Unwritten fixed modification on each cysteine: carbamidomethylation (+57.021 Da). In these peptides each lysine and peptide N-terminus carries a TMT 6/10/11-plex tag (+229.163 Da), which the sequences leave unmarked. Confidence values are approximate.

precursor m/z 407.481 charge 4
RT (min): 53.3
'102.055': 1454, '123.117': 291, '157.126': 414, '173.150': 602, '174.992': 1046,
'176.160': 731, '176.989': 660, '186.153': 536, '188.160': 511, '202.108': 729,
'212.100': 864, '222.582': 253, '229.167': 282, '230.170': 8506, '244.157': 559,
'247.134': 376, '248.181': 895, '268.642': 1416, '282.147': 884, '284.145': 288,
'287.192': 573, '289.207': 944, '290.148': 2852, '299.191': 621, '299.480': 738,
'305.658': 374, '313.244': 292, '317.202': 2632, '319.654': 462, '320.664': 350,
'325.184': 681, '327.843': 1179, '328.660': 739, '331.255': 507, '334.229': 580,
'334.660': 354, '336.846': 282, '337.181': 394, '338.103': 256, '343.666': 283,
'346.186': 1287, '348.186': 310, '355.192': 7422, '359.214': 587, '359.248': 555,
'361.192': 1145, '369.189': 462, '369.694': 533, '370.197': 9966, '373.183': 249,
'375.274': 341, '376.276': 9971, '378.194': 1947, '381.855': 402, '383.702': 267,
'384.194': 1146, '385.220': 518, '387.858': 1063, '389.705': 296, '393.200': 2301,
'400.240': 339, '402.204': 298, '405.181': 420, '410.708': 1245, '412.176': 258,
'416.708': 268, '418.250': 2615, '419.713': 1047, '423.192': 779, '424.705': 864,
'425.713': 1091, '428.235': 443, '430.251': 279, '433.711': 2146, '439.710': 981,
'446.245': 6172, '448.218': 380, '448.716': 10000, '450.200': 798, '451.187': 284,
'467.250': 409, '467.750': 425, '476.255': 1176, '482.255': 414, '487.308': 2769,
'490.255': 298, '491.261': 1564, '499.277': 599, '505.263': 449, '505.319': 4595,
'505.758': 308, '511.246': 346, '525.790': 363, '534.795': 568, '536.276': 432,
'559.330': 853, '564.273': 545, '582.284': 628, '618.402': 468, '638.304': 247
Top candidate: SELAVEILEK plus a calcium ion in place of two protons (+37.947 Da), site not determined
Match confidence: highly likely
Next best: none close
Organism: Mus musculus
Observed mass: 1625.895 Da
Peak annotations:
mz,ion
102.055,imm. E
230.170,cleaved tag
244.157,y2-H2O^2+
289.207,a1
317.202,b1
338.103,internal AVE[Cation:Ca]
359.248,y1-NH3
376.276,y1
418.250,a2
428.235,b2-H2O
446.245,b2
451.187,internal LAVE[Cation:Ca]
487.308,y2-H2O
499.277,y6^2+
505.319,y2
525.790,y7-H2O^2+
534.795,y7^2+
559.330,b3
618.402,y3

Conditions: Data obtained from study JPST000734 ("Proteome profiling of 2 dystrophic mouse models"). The sample is from Mus musculus. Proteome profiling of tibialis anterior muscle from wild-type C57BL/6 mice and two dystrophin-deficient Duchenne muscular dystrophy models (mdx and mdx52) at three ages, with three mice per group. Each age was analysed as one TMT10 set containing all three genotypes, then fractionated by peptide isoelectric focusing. Sample details: strain: C57BL/6 background; material: tibialis anterior muscle; health: mixed: healthy and Duchenne muscular dystrophy models; time: 80 weeks of age; multiplexed genotypes: wild type, mdx, mdx52 (3 mice each); fraction: IEF fraction 34. Protease: trypsin. Fragment spectra were generated by HCD and measured on Q Exactive.